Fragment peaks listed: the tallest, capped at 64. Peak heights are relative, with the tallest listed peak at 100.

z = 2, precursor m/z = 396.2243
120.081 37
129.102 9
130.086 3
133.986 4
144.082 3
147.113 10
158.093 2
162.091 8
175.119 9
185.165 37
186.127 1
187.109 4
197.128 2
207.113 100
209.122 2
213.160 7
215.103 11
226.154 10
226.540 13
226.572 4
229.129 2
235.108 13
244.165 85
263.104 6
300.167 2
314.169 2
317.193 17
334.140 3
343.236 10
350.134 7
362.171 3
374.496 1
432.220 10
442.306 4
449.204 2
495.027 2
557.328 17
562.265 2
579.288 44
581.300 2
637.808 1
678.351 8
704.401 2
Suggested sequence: LVFDAAR
Confidence: near certain, 99%
Theoretical neutral mass: 790.4337 Da | Mass error: +0.4 ppm | Observed mass: 790.434 Da
Matched peaks:
120.08: imm. F
158.09: y1-NH3
175.12: y1
185.17: a2
213.16: b2
229.13: y2-NH3
300.17: y3-NH3
317.19: y3
334.14: int FDA
362.17: int VFD
432.22: y4
562.27: y5-NH3
579.29: y5
678.35: y6
Another precursor seems to contribute: SFDVVPK/2 at m/z 396.22, with y1 147.11, b2 235.11, y2 244.17, y3 343.24, b3 350.13, b4 449.20, y5 557.33, y6 704.40

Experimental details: The sample was prepared from Fomitopsis pinicola. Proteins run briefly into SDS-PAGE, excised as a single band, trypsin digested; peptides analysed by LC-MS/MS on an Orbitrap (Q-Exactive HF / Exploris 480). enzyme=trypsin. MS instrument: Orbitrap Exploris 480.